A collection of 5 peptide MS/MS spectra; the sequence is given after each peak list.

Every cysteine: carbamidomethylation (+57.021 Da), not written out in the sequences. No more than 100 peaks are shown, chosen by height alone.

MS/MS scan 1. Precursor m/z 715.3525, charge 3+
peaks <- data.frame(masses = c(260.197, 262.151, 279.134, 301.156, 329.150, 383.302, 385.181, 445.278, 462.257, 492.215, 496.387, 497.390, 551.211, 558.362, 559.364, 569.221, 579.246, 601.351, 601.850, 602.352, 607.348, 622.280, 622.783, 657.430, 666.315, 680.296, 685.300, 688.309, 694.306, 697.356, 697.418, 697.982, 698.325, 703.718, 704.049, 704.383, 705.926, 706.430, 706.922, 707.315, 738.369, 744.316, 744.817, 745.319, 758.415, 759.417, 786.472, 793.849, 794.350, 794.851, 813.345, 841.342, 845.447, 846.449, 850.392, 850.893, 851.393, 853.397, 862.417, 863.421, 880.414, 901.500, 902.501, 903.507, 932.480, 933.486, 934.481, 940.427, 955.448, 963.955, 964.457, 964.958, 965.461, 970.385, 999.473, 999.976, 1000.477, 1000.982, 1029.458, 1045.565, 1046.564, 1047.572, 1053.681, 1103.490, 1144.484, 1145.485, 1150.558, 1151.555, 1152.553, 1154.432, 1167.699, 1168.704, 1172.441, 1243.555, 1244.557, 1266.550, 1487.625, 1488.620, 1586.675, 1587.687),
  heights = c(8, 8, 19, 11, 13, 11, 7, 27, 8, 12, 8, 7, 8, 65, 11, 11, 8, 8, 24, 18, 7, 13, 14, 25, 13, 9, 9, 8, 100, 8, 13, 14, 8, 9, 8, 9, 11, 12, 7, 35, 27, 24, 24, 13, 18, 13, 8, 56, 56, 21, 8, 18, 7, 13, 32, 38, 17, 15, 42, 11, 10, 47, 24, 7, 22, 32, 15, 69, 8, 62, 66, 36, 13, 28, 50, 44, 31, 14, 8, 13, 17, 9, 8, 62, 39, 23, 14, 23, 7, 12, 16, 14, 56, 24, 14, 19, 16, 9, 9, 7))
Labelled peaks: 445.278 (y4), 558.362 (y5), 657.430 (y6), 786.472 (y7), 901.500 (y8), 666.315 (b5), 1029.458 (b8), 1144.484 (b9), 1243.555 (b10), 1487.625 (b12), 559.364 (y5 isotope), 902.501 (y8 isotope), 903.507 (y8 2nd isotope), 1145.485 (b9 isotope), 1244.557 (b10 isotope), 1488.620 (b12 isotope)
Likeliest peptide: YPYIESFEDVDEVIQVAK
Match confidence: 99%
Next best: -
Modified residues: none; Monoisotopic mass: 2143.0361 Da; Cleavages seen: 8 of 17; Measured neutral mass: 2143.036 Da

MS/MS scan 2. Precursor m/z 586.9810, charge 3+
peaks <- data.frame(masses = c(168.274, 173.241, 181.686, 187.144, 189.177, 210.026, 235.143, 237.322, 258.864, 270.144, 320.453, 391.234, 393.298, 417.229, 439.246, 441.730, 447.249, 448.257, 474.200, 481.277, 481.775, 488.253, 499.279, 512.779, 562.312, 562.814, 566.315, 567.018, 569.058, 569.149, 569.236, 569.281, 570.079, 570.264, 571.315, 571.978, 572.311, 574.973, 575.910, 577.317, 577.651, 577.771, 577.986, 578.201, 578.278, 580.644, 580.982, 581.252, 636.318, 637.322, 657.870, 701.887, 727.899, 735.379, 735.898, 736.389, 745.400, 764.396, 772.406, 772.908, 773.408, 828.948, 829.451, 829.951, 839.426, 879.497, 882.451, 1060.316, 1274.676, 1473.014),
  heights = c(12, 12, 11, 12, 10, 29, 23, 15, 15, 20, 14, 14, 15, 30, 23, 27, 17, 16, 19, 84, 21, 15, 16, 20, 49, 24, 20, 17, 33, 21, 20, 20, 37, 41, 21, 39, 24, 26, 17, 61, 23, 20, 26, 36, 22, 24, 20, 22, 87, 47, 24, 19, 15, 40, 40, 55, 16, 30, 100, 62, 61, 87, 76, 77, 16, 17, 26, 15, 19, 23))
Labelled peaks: 391.234 (y3), 636.318 (y6), 735.379 (y7), 882.451 (y8), 441.730 (y8++), 764.396 (b6), 439.246 (b7++), 512.779 (b8++), 562.312 (b9++), 235.143 (b4-NH3++), 488.253 (internal-FKPD), 562.814 (b9++ isotope), 637.322 (y6 isotope)
Likeliest peptide: LFKPDYIFVGMGFPK
Match confidence: 90%
Next best: -
Modified residues: none; Monoisotopic mass: 1757.9215 Da; Cleavages seen: 5 of 14; Measured neutral mass: 1757.921 Da

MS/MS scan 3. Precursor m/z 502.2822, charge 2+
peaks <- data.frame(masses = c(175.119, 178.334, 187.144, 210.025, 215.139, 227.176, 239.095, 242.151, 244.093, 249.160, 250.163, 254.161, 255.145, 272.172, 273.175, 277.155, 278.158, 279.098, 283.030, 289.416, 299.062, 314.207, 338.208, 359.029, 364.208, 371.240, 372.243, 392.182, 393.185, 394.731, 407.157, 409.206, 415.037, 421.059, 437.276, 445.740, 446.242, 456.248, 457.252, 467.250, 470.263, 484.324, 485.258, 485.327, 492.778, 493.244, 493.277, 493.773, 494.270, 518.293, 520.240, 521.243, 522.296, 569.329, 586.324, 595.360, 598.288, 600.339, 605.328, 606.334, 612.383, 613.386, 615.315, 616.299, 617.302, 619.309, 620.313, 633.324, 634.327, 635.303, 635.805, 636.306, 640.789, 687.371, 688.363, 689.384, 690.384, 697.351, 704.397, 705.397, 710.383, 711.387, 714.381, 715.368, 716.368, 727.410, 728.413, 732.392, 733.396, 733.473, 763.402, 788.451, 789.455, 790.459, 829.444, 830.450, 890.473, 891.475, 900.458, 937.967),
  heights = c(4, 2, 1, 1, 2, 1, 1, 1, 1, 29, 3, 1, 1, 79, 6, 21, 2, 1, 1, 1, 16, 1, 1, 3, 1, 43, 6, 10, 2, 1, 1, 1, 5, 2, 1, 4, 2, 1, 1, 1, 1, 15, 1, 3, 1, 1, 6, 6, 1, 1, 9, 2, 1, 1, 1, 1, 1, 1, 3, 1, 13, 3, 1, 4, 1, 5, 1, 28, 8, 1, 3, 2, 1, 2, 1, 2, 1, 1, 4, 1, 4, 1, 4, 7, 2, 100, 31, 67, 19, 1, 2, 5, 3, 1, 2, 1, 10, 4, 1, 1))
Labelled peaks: 175.119 (y1), 272.172 (y2), 371.240 (y3), 484.324 (y4), 612.383 (y5), 727.410 (y6), 364.208 (y6++), 890.473 (y7), 445.740 (y7++), 277.155 (b2), 392.182 (b3), 520.240 (b4), 633.324 (b5), 732.392 (b6), 829.444 (b7), 254.161 (y2-H2O), 255.145 (y2-NH3), 595.360 (y5-NH3), 710.383 (y6-NH3), 615.315 (b5-H2O), 616.299 (b5-NH3), 714.381 (b6-H2O), 715.368 (b6-NH3), 249.160 (a2), 605.328 (a5), 704.397 (a6), 493.277 (precursor-H2O++), 242.151 (internal-QL), 244.093 (internal-DQ), 279.098 (internal-YD), 407.157 (internal-YDQ), 456.248 (internal-DQLV), 250.163 (a2 isotope), 273.175 (y2 isotope), 278.158 (b2 isotope), 372.243 (y3 isotope), 393.185 (b3 isotope), 446.242 (y7++ isotope), 485.327 (y4 isotope), 521.243 (b4 isotope), 606.334 (a5 isotope), 613.386 (y5 isotope), 617.302 (b5-NH3 isotope), 634.327 (b5 isotope), 705.397 (a6 isotope), 711.387 (y6-NH3 isotope), 716.368 (b6-NH3 isotope), 728.413 (y6 isotope), 733.396 (b6 isotope), 830.450 (b7 isotope), 891.475 (y7 isotope)
Likeliest peptide: IYDQLVPR
Match confidence: 99%
Next best: -
Modified residues: none; Monoisotopic mass: 1002.5498 Da; Cleavages seen: 7 of 7; Measured neutral mass: 1002.550 Da

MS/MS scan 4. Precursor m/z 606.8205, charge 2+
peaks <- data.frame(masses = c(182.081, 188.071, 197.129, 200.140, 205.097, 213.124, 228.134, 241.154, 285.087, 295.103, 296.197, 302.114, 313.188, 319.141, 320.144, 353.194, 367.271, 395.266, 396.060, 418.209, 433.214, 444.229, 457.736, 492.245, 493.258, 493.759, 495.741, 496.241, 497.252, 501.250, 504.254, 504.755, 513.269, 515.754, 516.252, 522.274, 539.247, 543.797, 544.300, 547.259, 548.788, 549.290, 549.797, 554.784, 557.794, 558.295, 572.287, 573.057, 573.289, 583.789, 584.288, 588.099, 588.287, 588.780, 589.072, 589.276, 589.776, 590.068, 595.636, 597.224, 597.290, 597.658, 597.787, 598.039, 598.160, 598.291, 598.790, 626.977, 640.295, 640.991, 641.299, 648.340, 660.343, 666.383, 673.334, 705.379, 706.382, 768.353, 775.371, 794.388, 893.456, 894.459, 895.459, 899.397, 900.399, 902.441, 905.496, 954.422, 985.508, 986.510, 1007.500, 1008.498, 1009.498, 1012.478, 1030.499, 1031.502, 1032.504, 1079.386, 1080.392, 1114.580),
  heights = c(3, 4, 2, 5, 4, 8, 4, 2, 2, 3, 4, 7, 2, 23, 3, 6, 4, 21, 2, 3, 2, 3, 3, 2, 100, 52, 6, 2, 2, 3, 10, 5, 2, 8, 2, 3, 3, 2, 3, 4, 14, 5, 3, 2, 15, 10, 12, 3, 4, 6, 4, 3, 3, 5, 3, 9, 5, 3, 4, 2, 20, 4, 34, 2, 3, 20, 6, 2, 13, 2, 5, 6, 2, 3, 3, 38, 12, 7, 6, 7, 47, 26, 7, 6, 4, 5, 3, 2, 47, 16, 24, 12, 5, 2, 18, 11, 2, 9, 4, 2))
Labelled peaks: 433.214 (y4), 547.259 (y5), 660.343 (y6), 775.371 (y7), 985.508 (y9), 493.258 (y9++), 228.134 (b2), 666.383 (b6), 200.140 (a2), 493.759 (y9++ isotope), 986.510 (y9 isotope)
Likeliest peptide: NLPIDINSNGR
Match confidence: 98%
Next best: -
Modified residues: none; Monoisotopic mass: 1211.6258 Da; Cleavages seen: 5 of 10; Measured neutral mass: 1211.626 Da

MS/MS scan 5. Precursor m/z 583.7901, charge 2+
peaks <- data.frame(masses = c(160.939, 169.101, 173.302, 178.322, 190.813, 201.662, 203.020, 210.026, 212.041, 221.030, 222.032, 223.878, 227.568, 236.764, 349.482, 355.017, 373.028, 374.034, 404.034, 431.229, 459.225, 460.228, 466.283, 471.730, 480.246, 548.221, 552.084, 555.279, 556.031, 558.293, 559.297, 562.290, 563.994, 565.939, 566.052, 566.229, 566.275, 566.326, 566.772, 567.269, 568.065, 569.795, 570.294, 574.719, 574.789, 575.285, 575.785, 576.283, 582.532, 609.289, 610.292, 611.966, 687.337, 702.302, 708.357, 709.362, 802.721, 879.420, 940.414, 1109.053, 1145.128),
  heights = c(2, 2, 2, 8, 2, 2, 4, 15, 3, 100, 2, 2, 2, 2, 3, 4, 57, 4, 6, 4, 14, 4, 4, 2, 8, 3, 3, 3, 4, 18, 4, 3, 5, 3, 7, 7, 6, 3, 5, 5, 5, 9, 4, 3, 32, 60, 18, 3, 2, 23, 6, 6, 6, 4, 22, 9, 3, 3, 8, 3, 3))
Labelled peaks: 480.246 (y4), 609.289 (y5), 708.357 (y6), 471.730 (y8++), 459.225 (b4), 558.293 (b5), 687.337 (b6), 431.229 (a4), 574.789 (precursor-H2O++), 460.228 (b4 isotope), 559.297 (b5 isotope), 610.292 (y5 isotope), 709.362 (y6 isotope)
Likeliest peptide: [Gln->pyro-Glu]-QLAYVEGFEK
Match confidence: 90%
Next best: -
Modified residues: cyclisation to pyroglutamate on the N-terminus; Monoisotopic mass: 1165.5655 Da; Cleavages seen: 4 of 9; Measured neutral mass: 1165.566 Da

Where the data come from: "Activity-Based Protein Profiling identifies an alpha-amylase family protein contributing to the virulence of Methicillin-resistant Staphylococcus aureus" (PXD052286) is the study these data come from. Species: Staphylococcus aureus. Activity-based protein profiling was used to find active retaining glycosidases in methicillin-resistant Staphylococcus aureus as possible drug targets. Live USA300 JE2 cells were labelled with a cocktail of three biotinylated glycosidase probes or with DMSO vehicle, in three biological replicates, and the probe-bound proteins were enriched on streptavidin and identified by LC-MS/MS. Candidate enzymes were then tested by CRISPRi silencing for growth, biofilm formation and virulence. Sample conditions: strain: USA300 JE2; material: cells; medium: tryptic soy agar with 100 mM MgCl2; time: 24 h growth; extract: streptavidin enrichment of probe-labelled proteins. Protein cleavage by trypsin. Tandem mass spectra were obtained on LTQ Orbitrap by means of CID fragmentation.